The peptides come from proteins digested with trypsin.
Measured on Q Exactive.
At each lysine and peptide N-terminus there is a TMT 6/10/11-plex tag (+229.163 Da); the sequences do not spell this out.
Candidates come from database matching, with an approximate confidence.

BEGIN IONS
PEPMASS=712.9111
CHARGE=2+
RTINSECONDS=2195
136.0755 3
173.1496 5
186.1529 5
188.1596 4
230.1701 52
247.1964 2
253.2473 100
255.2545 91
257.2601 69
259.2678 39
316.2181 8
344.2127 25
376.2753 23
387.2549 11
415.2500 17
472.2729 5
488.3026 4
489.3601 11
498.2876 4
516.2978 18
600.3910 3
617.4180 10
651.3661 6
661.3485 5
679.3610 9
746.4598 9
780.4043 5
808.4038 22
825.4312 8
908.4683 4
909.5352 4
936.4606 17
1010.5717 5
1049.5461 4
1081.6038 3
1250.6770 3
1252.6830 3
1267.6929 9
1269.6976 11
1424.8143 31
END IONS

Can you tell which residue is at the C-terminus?
K, lysine.

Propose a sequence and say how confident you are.
NATYEQIK 99%

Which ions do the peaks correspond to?
Y immonium at 136.08, cleaved tag at 230.17, a1 at 316.22, b1 at 344.21, y1 at 376.28, a2 at 387.25, b2 at 415.25, a3 at 488.30, y2 at 489.36, b3-H2O at 498.29, b3 at 516.30, y3-NH3 at 600.39, y3 at 617.42, a4 at 651.37, b4-H2O at 661.35, b4 at 679.36, y4 at 746.46, a5 at 780.40, b5 at 808.40, a6 at 908.47, b6 at 936.46, y6 at 1010.57, b7 at 1049.55, y7 at 1081.60, parent at 1424.81